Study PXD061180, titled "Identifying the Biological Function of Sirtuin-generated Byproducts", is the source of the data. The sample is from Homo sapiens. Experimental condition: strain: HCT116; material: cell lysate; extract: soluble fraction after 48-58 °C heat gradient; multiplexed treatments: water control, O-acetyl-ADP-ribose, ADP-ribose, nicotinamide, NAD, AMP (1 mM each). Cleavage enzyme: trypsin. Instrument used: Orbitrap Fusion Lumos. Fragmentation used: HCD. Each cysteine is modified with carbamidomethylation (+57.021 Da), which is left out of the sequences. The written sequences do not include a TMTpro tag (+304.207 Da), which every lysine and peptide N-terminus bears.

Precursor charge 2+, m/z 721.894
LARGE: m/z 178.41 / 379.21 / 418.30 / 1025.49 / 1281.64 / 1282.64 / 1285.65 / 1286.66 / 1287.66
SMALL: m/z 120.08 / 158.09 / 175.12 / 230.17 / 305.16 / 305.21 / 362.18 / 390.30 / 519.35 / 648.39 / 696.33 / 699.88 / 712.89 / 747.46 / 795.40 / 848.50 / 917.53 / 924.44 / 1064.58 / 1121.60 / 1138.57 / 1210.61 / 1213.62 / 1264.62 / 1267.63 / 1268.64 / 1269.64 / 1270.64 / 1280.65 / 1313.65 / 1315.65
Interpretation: ITEVTSEGFR
Chance of being right: 99%
Next best: none
Modifications: only the fixed ones | Molecular formula: C57[13C]7H104N14[15N]2O21 | Calculated mass: 1441.7737 Da | Share of listed intensity explained: 33% | Cleavages seen: 8 of 9 | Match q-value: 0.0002 | From protein: Collagen alpha-1(XII) chain (COL12A1, Q99715) | Protein positions: 1663-1672 | Protein's organism: Homo sapiens | Neutral mass: 1441.773 Da | Order not shown by the fragments: S6-E7
Peak identities: 120.08 [Imm-F] | 158.09 [y1-NH3] | 175.12 [y1] | 305.16 [y2-NH3] | 305.21 [cleaved tag] | 362.18 [y3-NH3] | 379.21 [y3] | 390.30 [a1] | 418.30 [b1] | 519.35 [b2] | 648.39 [b3] | 696.33 [y6] | 712.89 [precursor-H2O++] | 747.46 [b4] | 795.40 [y7] | 848.50 [b5] | 917.53 [b6-H2O] | 924.44 [y8] | 1025.49 [y9] | 1064.58 [b7] | 1121.60 [b8]